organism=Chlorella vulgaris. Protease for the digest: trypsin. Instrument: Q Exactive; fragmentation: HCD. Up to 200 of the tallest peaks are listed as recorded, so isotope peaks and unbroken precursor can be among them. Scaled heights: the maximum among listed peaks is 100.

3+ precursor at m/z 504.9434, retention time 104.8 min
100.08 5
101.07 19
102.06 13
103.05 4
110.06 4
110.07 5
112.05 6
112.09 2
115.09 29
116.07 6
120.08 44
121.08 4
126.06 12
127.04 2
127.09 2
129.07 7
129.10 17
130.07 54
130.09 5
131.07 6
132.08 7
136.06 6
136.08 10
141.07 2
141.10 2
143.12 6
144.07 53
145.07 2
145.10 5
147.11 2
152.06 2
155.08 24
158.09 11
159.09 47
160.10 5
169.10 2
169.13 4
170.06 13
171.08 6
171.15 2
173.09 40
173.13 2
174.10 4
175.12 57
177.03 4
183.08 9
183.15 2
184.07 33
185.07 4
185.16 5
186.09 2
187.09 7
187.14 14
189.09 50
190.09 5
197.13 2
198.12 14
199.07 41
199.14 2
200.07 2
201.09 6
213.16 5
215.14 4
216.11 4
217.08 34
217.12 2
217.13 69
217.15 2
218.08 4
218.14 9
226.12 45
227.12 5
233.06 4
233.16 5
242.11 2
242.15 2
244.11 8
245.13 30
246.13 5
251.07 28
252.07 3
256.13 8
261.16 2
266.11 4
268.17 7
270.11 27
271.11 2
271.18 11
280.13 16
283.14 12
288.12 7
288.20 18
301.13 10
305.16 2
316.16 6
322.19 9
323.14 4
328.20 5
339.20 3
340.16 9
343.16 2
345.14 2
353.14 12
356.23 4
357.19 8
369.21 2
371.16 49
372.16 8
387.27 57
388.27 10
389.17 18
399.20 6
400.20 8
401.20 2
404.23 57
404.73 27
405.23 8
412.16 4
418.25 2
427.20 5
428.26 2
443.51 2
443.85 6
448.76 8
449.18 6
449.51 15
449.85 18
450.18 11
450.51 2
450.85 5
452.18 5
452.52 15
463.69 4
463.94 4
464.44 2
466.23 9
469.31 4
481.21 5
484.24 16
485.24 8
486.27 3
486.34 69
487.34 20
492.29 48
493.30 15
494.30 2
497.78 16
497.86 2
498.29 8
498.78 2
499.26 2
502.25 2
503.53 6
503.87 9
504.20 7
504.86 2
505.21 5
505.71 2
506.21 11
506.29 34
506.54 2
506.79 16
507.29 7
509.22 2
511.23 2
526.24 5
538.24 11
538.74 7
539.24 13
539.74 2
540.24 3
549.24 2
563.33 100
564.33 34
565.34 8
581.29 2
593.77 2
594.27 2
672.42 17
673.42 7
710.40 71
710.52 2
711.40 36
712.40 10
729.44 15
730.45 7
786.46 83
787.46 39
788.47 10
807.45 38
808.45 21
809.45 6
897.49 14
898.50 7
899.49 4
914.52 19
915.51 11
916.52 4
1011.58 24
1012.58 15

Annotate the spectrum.
101.07 -> immonium Q, 112.09 -> immonium R-17, 158.09 -> y1-17, 159.09 -> immonium W, 160.10 -> immonium W 13C, 175.12 -> y1, 189.09 -> a2, 190.09 -> a2 13C, 199.07 -> b2-18, 200.07 -> b2-18 13C, 217.08 -> b2, 270.11 -> b3-18, 271.11 -> b3-18 13C, 271.18 -> y2-17, 283.14 -> int(PQG), 288.12 -> b3, 288.20 -> y2, 301.13 -> int(GGW), 328.20 -> y5-17^2+, 339.20 -> int(LPQ), 340.16 -> int(PQGG), 371.16 -> b4-18, 372.16 -> b4-18 13C, 387.27 -> y3, 388.27 -> y3 13C, 389.17 -> b4, 400.20 -> int(GGWV), 401.20 -> int(GGWV) 13C, 469.31 -> y4-17, 484.24 -> b5-18, 485.24 -> b5-18 13C, 486.34 -> y4, 487.34 -> y4 13C, 497.78 -> y9-17^2+, 502.25 -> b5, 526.24 -> int(PQGGW), 581.29 -> b6-18, 672.42 -> y5, 673.42 -> y5 13C, 729.44 -> y6, 786.46 -> y7, 787.46 -> y7 13C, 788.47 -> y7 13C2, 897.49 -> y8-17, 898.50 -> y8-17 13C, 914.52 -> y8, 1011.58 -> y9, 1012.58 -> y9 13C

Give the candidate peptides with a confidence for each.
DTATLPQGGWVVIR [confident]

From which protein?
RRM domain-containing protein (D9Q98_003629, A0A9D4TUE1), residues 639 to 652; it is shared, with other genes numbering 1.

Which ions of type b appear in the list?
b2, b3, b4 and b5.